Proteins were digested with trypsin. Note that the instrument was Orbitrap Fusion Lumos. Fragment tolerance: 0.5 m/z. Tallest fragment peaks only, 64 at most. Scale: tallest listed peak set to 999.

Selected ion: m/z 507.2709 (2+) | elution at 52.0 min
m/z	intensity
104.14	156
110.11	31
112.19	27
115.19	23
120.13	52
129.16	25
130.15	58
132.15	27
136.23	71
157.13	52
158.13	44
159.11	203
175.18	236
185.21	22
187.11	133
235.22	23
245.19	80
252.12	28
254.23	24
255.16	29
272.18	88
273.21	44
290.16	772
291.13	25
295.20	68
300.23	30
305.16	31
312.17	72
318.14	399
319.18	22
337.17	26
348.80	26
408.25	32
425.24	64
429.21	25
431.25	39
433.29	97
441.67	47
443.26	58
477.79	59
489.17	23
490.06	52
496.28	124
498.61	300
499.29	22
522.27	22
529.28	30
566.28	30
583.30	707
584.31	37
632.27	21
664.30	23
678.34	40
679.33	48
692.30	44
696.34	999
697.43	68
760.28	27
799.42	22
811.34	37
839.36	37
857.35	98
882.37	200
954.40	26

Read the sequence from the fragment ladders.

The precursor's neutral mass is 1012.527 Da, given m/z 507.2709 and charge 2+.

Stepping through the y ions from the C-terminus, beginning from water plus a proton (19.018):
y1 175.18: +156.16 = R
y2 312.17: +136.99 = H
y3 425.24: +113.07 = L/I
y4 496.28: +71.04 = A
y5 583.30: +87.02 = S
y6 696.34: +113.04 = L/I
y7 882.37: +186.03 = W
From the final y ion to the full peptide (MH+): 131.16 = M

b ladder, read from the N-terminal end, beginning with a proton (1.007):
b2 318.14: +317.13 = possibly M + W
b3 431.25: +113.11 = L/I
b ion 839.36: +408.11 = an open gap
Delta (MH+ - H2O - last b): 156.16 = R

The sequence assigned to this spectrum is MWLSAIHR, and its computed mass is 1012.528 Da. Telling L from I takes more than these masses.

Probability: 0.99
Matched peaks:
imm(H): 110.11
y1-H2O: 157.13
imm(W): 159.11
y1: 175.18
a2: 290.16
y2: 312.17
b2: 318.14
y3-NH3: 408.25
y3: 425.24
b3: 431.25
y4: 496.28
p-H2O^2+: 498.61
y5-NH3: 566.28
y5: 583.30
y5 13C: 584.31
y6-H2O: 678.34
y6-NH3: 679.33
y6: 696.34
y6 13C: 697.43
b7: 839.36
y7: 882.37